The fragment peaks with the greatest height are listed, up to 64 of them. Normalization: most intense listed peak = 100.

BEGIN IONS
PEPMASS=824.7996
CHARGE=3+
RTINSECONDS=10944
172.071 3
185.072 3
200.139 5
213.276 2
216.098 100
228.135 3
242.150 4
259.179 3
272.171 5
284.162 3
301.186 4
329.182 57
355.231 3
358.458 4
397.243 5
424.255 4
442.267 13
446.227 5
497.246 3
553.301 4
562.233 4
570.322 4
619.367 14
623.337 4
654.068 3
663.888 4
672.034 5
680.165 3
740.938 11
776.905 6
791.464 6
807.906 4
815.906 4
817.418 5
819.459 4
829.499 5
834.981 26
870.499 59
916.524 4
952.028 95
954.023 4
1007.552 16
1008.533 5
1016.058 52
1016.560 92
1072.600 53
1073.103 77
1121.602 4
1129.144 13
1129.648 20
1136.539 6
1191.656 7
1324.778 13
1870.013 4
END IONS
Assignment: TNILQYASTRPPTLSPIPHIPR (0.99)
Mods: none
Molecular formula: C112H182N32O31
Calculated monoisotopic mass: 2471.3649 Da
Mass error: +4.9 ppm
Share of listed intensity explained: 88%
Bond coverage: 13 of 21
Residues the ladder does not order: T1-N2, P12-S15, P16-I17, P18-I20, P21-R22
Ions assigned: 272.171: y2 +PR | 619.367: y5 +PHI | 829.499: y7 +PI | 1324.778: y12 | 740.938: y13^2+ +R | 791.464: y14^2+ +T | 834.981: y15^2+ +S | 870.499: y16^2+ +A | 952.028: y17^2+ +Y | 1016.058: y18^2+ +Q | 1072.600: y19^2+ +L | 1129.144: y20^2+ +I | 216.098: b2 +TN | 329.182: b3 +I | 442.267: b4 +L | 570.322: b5 +Q | 623.337: b11^2+ | 1007.552: y18-NH3^2+ | 424.255: b4-H2O | 553.301: b5-NH3 | 301.186: a3 | 200.139: NI-CO internal | 228.135: NI internal | 242.150: LQ internal | 355.231: ILQ internal | 1016.560: y18^2+ isotope | 1073.103: y19^2+ isotope | 1129.648: y20^2+ isotope

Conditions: The sample originates from Homo sapiens. Conditions of this sample: material: peripheral blood mononuclear cell nuclear extract; treatment: none (nuclear proteome); extract: nuclear extract, FASP digest; method: label-free, SAX fractionation; fraction: SAX pH 5. The digestion used trypsin. Fragmentation by HCD.